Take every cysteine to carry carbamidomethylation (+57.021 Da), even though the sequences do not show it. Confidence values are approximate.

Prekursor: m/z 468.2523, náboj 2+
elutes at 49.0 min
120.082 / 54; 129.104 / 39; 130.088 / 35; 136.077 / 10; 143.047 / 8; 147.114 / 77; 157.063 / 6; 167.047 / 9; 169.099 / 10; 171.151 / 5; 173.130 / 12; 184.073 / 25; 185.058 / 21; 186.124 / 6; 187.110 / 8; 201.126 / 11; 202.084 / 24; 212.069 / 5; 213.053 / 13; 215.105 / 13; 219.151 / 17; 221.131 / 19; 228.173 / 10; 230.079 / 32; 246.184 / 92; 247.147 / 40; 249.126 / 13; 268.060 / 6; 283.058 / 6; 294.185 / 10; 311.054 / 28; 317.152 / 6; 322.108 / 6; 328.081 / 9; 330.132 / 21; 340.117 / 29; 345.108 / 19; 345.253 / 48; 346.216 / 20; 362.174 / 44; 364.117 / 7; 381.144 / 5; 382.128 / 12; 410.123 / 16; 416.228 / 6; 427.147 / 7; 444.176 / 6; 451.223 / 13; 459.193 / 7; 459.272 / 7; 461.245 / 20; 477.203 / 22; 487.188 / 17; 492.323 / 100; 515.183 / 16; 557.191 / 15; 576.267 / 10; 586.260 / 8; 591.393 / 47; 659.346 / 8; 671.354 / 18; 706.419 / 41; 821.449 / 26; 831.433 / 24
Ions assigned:
- 120.082: F immonium
- 129.104: y1-H2O
- 130.088: y1-NH3
- 147.114: y1
- 187.110: internal-DV-CO
- 202.084: a2
- 212.069: b2-H2O
- 213.053: b2-NH3
- 215.105: internal-DV
- 219.151: internal-VF-CO
- 228.173: y2-H2O
- 230.079: b2
- 246.184: y2
- 247.147: internal-VF
- 328.081: b3-NH3
- 330.132: internal-DDV
- 345.108: b3
- 345.253: y3
- 346.216: internal-VFV
- 362.174: internal-DVF
- 427.147: b4-NH3
- 444.176: b4
- 461.245: internal-DVFV
- 477.203: internal-DDVF
- 492.323: y4
- 591.393: y5
- 706.419: y6
- 821.449: y7
Candidates, best first:
1. NDDVFVVK | 0.90
PTMs: none; Chemical formula: C42H66N10O14; Monoisotopic mass: 934.4760 Da; Bond coverage: 7 of 7; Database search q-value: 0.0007; Observed mass: 934.490 Da; Order taken from the database: none

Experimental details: Proteolytic enzyme: trypsin. Run on Orbitrap Fusion Lumos, fragmented with HCD.